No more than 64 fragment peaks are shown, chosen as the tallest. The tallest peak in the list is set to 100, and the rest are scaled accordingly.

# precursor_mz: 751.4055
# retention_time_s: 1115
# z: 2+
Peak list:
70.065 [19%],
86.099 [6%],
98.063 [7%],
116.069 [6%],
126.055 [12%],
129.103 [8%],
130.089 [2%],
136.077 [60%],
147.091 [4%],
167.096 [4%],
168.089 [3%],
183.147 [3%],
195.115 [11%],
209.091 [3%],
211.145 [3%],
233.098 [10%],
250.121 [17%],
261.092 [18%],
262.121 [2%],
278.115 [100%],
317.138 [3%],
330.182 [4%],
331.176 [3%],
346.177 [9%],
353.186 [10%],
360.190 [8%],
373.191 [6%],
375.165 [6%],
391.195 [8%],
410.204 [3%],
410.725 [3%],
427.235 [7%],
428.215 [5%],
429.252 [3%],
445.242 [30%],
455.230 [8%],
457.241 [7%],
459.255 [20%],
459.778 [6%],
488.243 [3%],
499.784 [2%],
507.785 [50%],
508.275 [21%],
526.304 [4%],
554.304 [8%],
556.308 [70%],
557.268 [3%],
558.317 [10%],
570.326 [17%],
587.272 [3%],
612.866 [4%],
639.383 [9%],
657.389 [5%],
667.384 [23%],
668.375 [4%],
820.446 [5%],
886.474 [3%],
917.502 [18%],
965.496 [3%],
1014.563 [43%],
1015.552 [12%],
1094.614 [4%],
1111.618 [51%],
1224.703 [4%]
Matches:
1. YNLPPPYVLPSNK, 99%
Chemical formula: C72H108N16O19
Precursor mass error: -0.8 ppm
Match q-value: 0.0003
Source protein: Uncharacterized protein LOC102655436 (LOC102655436, A0A7M7MSH4)
Precursor neutral mass: 1500.796 Da
Stretches of unproven order: Y1-N2, P10-K13
Peak assignments: 445.24 -> y4, 558.32 -> y5, 657.39 -> y6, 820.45 -> y7, 410.73 -> y7^2, 917.50 -> y8, 459.26 -> y8^2, 1014.56 -> y9, 507.79 -> y9^2, 1111.62 -> y10, 556.31 -> y10^2, 1224.70 -> y11, 612.87 -> y11^2, 278.12 -> b2, 391.20 -> b3, 488.24 -> b4, 129.10 -> y1-18, 130.09 -> y1-17, 330.18 -> y3-18, 427.24 -> y4-18, 428.22 -> y4-17, 639.38 -> y6-18, 1094.61 -> y10-17, 261.09 -> b2-17, 373.19 -> b3-18, 250.12 -> a2, 183.15 -> int. LP-28, 195.12 -> int. PP, 211.15 -> int. LP, 360.19 -> int. PYV, 455.23 -> int. PPPY, 457.24 -> int. PPYV, 570.33 -> int. PPYVL, 667.38 -> int. PPPYVL, 70.07 -> imm P, 86.10 -> imm L/I, 136.08 -> imm Y, 1015.55 -> y9 iso1

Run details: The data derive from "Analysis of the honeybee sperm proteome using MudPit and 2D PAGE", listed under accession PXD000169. The origin of the sample is Apis mellifera. Experimental condition: material: sperm; time: adult male, 2-3 weeks after emergence; method: MudPIT, strong cation exchange then C18, Agilent QTOF. The proteins underwent trypsin digestion.